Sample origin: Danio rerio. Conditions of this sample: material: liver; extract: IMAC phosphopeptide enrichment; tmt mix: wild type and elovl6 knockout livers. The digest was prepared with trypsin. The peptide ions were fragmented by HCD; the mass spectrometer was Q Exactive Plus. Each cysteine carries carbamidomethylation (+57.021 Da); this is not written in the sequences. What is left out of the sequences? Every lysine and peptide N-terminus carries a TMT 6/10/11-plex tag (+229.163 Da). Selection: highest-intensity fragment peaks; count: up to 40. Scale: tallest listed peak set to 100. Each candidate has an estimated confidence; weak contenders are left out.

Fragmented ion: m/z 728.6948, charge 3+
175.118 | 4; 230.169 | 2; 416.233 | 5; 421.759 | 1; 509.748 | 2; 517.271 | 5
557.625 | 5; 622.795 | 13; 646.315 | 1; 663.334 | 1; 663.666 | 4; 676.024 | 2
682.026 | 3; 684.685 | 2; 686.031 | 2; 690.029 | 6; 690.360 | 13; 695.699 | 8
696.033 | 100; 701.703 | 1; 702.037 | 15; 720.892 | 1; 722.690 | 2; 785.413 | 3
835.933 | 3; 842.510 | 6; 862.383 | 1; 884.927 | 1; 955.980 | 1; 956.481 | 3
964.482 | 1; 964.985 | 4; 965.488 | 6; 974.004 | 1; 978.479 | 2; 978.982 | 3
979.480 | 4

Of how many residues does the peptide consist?
Number of residues: 15.

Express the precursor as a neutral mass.
Neutral mass = 3 × (m/z − 1.00728) = 2183.063 Da.

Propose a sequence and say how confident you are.
ADKS(ph)PERSEEPSSAR
Conf.: very high, 99%

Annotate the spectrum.
175.118: y1
230.169: intact tag
416.233: b2
421.759: b4-H3PO4²⁺
509.748: y9²⁺
517.271: y5
622.795: y11²⁺
646.315: y6
696.033: precursor-H3PO4³⁺
720.892: b9-H3PO4²⁺
722.690: precursor-H2O³⁺
785.413: b10-H3PO4²⁺
835.933: y13-H3PO4²⁺
842.510: b4-H3PO4
862.383: y8
884.927: y13²⁺

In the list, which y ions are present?
y1, y5, y6, y8, y9, y11 and y13.

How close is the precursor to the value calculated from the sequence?
A theoretical m/z of 728.6948 puts the error at 0.0 ppm.

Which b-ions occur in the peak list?
b2.

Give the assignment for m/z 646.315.
The signal at m/z 646.315 corresponds to y6, namely the last 6 residues (EPSSAR), charge 1+.